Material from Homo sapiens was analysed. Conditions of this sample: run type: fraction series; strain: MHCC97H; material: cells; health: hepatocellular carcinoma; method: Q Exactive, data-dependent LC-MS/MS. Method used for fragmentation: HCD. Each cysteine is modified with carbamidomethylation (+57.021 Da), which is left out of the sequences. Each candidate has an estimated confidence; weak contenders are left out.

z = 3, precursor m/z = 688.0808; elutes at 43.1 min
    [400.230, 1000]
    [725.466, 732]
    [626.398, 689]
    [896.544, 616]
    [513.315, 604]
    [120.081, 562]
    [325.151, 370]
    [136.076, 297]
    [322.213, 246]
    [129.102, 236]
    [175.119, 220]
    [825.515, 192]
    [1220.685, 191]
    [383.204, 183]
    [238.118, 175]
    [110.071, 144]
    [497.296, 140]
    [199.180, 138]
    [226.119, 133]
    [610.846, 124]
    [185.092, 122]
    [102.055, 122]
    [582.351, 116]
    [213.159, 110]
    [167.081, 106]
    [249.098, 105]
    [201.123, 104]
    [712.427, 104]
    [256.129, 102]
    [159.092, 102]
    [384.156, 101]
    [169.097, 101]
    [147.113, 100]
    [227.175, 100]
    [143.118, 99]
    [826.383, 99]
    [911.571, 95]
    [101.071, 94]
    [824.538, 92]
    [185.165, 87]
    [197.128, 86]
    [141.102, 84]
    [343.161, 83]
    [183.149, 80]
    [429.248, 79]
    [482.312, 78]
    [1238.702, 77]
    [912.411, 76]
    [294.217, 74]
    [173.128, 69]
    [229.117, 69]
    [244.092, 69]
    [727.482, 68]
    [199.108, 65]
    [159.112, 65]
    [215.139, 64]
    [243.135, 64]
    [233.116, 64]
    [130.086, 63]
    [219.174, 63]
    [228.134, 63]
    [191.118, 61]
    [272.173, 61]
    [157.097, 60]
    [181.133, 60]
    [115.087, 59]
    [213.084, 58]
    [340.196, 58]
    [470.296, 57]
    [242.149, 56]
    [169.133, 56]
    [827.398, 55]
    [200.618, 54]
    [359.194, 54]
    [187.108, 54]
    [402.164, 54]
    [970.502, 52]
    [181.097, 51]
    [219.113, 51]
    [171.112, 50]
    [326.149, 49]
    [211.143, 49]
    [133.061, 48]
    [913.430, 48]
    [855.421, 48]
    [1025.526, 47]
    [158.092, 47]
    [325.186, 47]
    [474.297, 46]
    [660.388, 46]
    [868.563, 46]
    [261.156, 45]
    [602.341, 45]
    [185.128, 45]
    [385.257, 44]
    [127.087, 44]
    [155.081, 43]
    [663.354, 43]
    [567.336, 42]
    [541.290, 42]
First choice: KLLDLELAPSASVVLLPAGR 0.99
Chemical formula: C94H164N24O27 | Backbone bonds with an ion: 12 of 19
Matched peaks:
| m/z | ion |
|---|---|
| 102.055 | imm. E |
| 141.102 | internal-AP-28 |
| 157.097 | internal-PS-28 |
| 158.092 | y1-17 |
| 159.112 | internal-SV-28 |
| 167.081 | internal-PS-18 |
| 169.097 | internal-AP |
| 169.133 | b3-18(2+) |
| 175.119 | y1 |
| 183.149 | internal-LP-28 |
| 185.092 | internal-PS |
| 185.128 | internal-LA |
| 185.165 | internal-VL-28 |
| 187.108 | internal-SV |
| 199.180 | internal-LL-28 |
| 200.618 | y4(2+) |
| 201.123 | internal-LD-28 |
| 211.143 | internal-LP |
| 213.159 | internal-VL |
| 215.139 | internal-LE-28 |
| 226.119 | internal-PAG |
| 227.175 | internal-LL |
| 229.117 | internal-LD |
| 238.118 | internal-APS-18 |
| 243.135 | internal-LE |
| 256.129 | internal-APS |
| 343.161 | internal-PSAS |
| 383.204 | y4-17 |
| 400.230 | y4 |
| 470.296 | b4 |
| 497.296 | b9(2+) |
| 513.315 | y5 |
| 567.336 | b11-18(2+) |
| 610.846 | b12-18(2+) |
| 626.398 | y6 |
| 660.388 | b13-18(2+) |
| 712.427 | b6 |
| 725.466 | y7 |
| 824.538 | y8 |
| 825.515 | b7 |
| 896.544 | b8 |
| 911.571 | y9 |
| 1220.685 | b12-18 |
| 1238.702 | b12 |